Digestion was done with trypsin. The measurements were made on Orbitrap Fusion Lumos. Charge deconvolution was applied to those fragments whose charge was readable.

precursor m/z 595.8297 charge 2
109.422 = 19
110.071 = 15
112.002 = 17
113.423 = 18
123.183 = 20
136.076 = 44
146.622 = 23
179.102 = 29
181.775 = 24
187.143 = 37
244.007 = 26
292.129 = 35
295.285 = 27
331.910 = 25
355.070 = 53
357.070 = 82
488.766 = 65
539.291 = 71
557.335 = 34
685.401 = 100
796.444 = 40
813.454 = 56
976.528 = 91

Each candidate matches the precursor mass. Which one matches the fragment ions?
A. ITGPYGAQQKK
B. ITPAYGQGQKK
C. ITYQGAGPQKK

Best fit: C
b and y ions with a match: 3 for A, 3 for B and 6 for C.

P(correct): 0.99
Fragment annotation: 136.076 = Imm-Y; 187.143 = a2; 292.129 = internal YQ; 488.766 = y9++; 539.291 = y10++; 557.335 = y5; 685.401 = y7; 796.444 = y8-NH3; 813.454 = y8; 976.528 = y9